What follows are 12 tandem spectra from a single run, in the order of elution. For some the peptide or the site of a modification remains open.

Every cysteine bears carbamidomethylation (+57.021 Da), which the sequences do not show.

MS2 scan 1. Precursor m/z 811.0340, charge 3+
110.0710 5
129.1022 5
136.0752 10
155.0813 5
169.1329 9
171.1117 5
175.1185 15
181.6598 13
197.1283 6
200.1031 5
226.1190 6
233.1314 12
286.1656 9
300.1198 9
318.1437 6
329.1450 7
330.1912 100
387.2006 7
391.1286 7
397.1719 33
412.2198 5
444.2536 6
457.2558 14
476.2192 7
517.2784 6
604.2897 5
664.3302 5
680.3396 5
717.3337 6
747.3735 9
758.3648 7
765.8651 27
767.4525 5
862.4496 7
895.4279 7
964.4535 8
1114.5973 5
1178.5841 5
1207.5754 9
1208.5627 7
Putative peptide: M[+15.9949]IDGAPPSDPPEPSQHEELPDR with an M+1 precursor [90%]
Modifications: oxidation on M1
Explained intensity: 36%
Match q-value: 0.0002
Peak annotations: [(110.07, "immonium H"), (175.12, "y1"), (197.13, "b2-CH4SO"), (226.12, "int. GAP"), (233.13, "a2"), (300.12, "int. PSD"), (387.20, "y3"), (397.17, "int. PPSD"), (604.29, "y10(2+)"), (717.33, "y12(2+)"), (758.36, "y6"), (765.87, "y13(2+)"), (895.43, "y7"), (1207.58, "y10")]

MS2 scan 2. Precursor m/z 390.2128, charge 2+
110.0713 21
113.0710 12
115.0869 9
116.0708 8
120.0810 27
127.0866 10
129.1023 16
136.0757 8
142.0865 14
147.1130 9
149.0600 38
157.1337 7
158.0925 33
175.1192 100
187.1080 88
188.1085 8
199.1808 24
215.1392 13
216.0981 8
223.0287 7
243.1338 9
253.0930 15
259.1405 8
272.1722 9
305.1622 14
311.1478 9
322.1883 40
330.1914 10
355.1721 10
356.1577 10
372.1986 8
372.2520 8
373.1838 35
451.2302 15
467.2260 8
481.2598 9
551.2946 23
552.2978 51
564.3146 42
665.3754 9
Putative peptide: unassigned

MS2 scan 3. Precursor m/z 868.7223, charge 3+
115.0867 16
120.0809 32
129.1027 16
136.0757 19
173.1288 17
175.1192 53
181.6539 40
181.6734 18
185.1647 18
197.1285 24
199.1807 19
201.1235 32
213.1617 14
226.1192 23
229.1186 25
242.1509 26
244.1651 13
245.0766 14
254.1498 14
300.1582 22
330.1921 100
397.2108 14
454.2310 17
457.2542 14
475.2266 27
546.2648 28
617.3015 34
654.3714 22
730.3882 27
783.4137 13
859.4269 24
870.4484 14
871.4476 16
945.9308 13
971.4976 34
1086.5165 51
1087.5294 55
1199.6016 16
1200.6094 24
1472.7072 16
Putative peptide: LVDYDFTAAM[+15.9949]EDELDEIAAGNER with an M+1 precursor [90%]
Modifications: oxidation on M10
Explained intensity: 33%
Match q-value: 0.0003
Peak annotations: [(120.08, "immonium F"), (136.08, "immonium Y"), (175.12, "y1"), (185.16, "a2"), (213.16, "b2"), (475.23, "y4"), (546.26, "y5"), (617.30, "y6"), (730.39, "y7"), (859.43, "y8"), (1087.53, "y10")]

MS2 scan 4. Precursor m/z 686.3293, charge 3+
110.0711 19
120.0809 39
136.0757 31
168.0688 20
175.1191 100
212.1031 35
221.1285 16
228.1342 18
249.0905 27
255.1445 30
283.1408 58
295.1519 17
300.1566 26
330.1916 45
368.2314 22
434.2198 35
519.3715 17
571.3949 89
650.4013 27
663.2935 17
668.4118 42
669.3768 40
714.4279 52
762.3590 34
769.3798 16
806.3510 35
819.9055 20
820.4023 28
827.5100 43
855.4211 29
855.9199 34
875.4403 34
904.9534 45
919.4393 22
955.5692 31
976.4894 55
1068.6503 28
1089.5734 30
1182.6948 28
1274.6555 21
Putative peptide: unassigned

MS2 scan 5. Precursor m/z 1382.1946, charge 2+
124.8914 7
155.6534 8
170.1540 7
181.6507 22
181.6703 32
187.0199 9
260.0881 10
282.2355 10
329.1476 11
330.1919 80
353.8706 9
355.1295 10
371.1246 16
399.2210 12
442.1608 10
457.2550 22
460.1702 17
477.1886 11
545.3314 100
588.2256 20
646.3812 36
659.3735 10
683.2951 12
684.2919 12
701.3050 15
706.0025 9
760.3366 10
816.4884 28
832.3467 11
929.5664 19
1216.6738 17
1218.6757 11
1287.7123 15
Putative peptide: SGDEAQLMTGVTGDLAGTELGLTPSLTK with an M+1 precursor [90%]
Modifications: none
Explained intensity: 58%
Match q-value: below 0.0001
Peak annotations: [(260.09, "b3"), (329.15, "int. EAQ"), (371.12, "b4-H2O"), (399.22, "int. LTPS"), (442.16, "b5-H2O"), (460.17, "b5"), (545.33, "y5"), (588.23, "b6"), (646.38, "y6"), (683.30, "b7-H2O"), (684.29, "b7-NH3"), (701.31, "b7"), (816.49, "y8"), (832.35, "b8"), (929.57, "y9"), (1216.67, "y12"), (1287.71, "y13")]

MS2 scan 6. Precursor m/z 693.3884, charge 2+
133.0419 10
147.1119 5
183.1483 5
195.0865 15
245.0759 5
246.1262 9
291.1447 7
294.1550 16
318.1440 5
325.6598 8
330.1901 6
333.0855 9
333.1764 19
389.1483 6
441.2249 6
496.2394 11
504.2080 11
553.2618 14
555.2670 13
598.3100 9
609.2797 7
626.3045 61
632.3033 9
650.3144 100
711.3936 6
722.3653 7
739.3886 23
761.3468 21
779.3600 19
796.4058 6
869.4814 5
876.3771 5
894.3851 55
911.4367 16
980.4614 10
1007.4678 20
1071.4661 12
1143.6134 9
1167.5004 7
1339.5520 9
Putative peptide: QLPIVCGLDLTR with an M+1 precursor [45%]; else something unlisted [55%]
Peak annotations: [(133.04, "immonium C(cam)"), (711.39, "b6"), (1143.61, "y10")]

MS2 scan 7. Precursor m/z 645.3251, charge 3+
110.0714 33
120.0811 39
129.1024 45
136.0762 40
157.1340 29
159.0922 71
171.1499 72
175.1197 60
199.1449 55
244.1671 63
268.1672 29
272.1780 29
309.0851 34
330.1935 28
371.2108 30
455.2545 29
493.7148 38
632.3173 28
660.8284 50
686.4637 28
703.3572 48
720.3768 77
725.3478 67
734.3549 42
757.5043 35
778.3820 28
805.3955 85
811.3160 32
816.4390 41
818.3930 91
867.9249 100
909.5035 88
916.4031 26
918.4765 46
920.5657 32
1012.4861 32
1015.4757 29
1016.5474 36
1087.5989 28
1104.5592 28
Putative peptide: VVVWEGSANRDPSVFDR with an M+1 precursor [90%]
Modifications: none
Explained intensity: 42%
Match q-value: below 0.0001
Peak annotations: [(120.08, "immonium F"), (159.09, "immonium W"), (171.15, "a2"), (175.12, "y1"), (199.14, "b2"), (632.32, "y11(2+)"), (660.83, "y12(2+)"), (703.36, "y6-NH3"), (720.38, "y6"), (725.35, "y13(2+)"), (818.39, "y14(2+)"), (867.92, "y15(2+)")]

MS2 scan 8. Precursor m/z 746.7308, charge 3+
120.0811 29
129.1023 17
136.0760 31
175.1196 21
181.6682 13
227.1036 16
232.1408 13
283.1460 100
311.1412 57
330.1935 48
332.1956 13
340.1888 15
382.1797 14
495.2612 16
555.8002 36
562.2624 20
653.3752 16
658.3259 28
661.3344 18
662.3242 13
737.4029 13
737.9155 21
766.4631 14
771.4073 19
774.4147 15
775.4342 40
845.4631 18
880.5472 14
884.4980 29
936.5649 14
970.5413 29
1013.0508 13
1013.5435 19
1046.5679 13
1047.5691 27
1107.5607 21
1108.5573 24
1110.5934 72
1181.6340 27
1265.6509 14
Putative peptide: RQPATVLLGPGDDAALVSAGDGR with an M+2 precursor [90%]
Modifications: none
Explained intensity: 15%
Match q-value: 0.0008
Peak annotations: [(175.12, "y1"), (232.14, "y2"), (562.26, "y6"), (653.38, "b6"), (661.33, "y7"), (766.46, "b7"), (774.41, "y8"), (845.46, "y9"), (936.56, "b9")]

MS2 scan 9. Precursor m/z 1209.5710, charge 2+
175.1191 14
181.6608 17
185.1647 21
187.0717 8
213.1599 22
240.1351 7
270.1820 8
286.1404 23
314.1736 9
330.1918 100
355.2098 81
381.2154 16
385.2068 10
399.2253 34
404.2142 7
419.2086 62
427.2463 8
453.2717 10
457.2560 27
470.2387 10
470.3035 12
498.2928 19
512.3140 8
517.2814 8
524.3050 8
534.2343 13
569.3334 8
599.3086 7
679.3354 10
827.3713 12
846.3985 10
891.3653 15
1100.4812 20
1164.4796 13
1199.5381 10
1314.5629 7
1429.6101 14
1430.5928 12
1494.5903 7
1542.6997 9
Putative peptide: LVEGVLAEIDDVCLNGADDPM[+15.9949]R with an M+1 precursor [90%]
Modifications: oxidation on M21
Explained intensity: 58%
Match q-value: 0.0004
Peak annotations: [(175.12, "y1"), (185.16, "a2"), (213.16, "b2"), (270.18, "int. GVL"), (286.14, "int. VEG"), (314.17, "int. LAE"), (355.21, "y3-CH4SO"), (381.22, "b4-H2O"), (385.21, "int. VEGV"), (399.23, "b4"), (419.21, "y3"), (470.24, "y4-CH4SO"), (498.29, "b5"), (534.23, "y4"), (827.37, "y8-CH4SO"), (891.37, "y8"), (1100.48, "y10-CH4SO"), (1164.48, "y10"), (1429.61, "y13-CH4SO")]

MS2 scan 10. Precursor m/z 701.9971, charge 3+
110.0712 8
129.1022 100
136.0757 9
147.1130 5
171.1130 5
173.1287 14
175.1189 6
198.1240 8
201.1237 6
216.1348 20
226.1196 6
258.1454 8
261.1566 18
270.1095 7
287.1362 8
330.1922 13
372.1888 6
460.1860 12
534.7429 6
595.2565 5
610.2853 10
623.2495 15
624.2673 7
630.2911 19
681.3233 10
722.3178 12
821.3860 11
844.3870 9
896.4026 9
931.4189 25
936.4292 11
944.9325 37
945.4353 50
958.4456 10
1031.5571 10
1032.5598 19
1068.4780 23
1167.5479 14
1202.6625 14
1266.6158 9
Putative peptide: SKPGDW[+3.9949]YVVHSYAGYENK [85%]; else something unlisted [15%]
Modifications: oxidation to kynurenine on W6
Explained intensity: 74%
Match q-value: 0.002
Peak annotations: [(110.07, "immonium H"), (129.10, "y1-H2O"), (136.08, "immonium Y"), (147.11, "y1"), (198.12, "b2-H2O"), (216.13, "b2"), (261.16, "y2"), (270.11, "int. PGD"), (372.19, "y3-H2O"), (460.19, "int. PGDW[+3.9949]"), (534.74, "y9(2+)"), (610.29, "y5"), (623.25, "int. PGDW[+3.9949]Y"), (630.29, "y16(3+)"), (681.32, "y6"), (722.32, "int. PGDW[+3.9949]YV"), (844.39, "y7"), (896.40, "y15(2+)"), (931.42, "y8"), (944.93, "y16(2+)"), (945.44, "y16(2+) iso1"), (1068.48, "y9"), (1167.55, "y10"), (1266.62, "y11")]

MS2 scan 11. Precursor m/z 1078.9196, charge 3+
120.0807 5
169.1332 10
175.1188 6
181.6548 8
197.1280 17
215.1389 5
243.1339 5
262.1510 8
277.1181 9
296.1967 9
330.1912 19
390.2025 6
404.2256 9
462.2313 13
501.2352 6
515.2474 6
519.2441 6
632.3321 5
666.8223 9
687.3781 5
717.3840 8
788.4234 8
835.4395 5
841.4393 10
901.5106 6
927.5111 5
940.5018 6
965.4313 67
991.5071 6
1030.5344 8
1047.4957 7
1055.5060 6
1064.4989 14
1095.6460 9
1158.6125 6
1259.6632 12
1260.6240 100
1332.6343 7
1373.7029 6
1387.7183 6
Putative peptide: VVAEGASNIVVLQGDLPALQTQELAEAISAAR with an M+1 precursor [90%]
Modifications: none
Explained intensity: 16%
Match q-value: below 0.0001
Peak annotations: [(175.12, "y1"), (404.23, "y4"), (717.38, "y7"), (788.42, "y8"), (841.44, "b9"), (901.51, "y9"), (940.50, "b10"), (1158.61, "y11"), (1259.66, "y12"), (1387.72, "y13")]

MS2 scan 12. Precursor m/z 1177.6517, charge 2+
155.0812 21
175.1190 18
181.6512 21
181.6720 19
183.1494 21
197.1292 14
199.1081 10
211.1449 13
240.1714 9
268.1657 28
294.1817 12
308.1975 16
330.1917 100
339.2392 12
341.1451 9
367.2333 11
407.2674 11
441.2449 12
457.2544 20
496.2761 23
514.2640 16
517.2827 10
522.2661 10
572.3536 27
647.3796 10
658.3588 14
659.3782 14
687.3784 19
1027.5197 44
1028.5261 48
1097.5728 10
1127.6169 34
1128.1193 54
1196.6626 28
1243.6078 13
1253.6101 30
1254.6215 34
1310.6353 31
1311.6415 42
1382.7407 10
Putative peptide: VPPLPIEGPAWPLTVQPETGVR with an M+1 precursor [90%]
Modifications: none
Explained intensity: 22%
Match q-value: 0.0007
Peak annotations: [(175.12, "y1"), (197.13, "b2"), (294.18, "b3"), (407.27, "b4"), (658.36, "y6"), (1127.62, "y21(2+)"), (1128.12, "y21(2+) iso1"), (1196.66, "y11"), (1382.74, "y12")]

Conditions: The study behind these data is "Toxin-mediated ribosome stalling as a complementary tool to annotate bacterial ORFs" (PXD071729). The sample derives from Mycobacterium tuberculosis H37Rv. The study uses induction of the ribosome-stalling toxin VapC4 in Mycobacterium tuberculosis to find newly synthesized proteins and help annotate open reading frames. A vapC4 expression plasmid was induced (or not) with anhydrotetracycline in a parental strain and a vapBC4 deletion strain, and nascent proteins were labelled and enriched. Digestion of the proteins employed trypsin. Data acquired on Orbitrap Eclipse.